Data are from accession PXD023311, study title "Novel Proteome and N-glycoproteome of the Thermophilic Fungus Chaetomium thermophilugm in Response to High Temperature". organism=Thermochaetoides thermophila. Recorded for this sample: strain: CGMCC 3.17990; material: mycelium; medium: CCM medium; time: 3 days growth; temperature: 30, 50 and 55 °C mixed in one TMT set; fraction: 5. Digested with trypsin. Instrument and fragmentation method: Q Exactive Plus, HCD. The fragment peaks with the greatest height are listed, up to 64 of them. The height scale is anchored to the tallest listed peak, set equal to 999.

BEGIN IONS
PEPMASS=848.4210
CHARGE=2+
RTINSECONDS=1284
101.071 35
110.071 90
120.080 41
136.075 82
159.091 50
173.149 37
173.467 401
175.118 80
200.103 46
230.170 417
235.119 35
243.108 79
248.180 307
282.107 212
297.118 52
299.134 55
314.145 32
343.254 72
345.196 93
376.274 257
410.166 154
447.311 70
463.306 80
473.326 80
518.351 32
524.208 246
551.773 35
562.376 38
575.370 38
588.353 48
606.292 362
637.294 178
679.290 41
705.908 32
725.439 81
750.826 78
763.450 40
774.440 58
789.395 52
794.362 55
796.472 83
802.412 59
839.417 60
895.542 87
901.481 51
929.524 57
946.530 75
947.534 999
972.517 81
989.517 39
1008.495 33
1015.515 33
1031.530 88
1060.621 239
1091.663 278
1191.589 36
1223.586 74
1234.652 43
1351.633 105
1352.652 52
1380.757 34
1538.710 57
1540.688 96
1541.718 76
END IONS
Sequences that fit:
1) [TMT6plex]-DGAGSATLSMAMAGAR	90%
PTMs: a TMT 6/10/11-plex tag on the N-terminus; Formula: C65[13C]4H119N20[15N]O24S2; Calculated monoisotopic mass: 1694.8283 Da; Precursor mass error: -0.5 ppm; Bond coverage: 8 of 15; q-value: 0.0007; Protein: Malate dehydrogenase (CTHT_0032190, G0S4Z3)
What each peak is: 175.12 y1 | 794.36 y8 | 1008.50 y10 | 1223.59 y13 | 1351.63 y15 | 345.20 b1 | 789.40 b7 | 989.52 b9 | 1191.59 b11 | 839.42 precursor-H2O²⁺ | 230.17 cleaved tag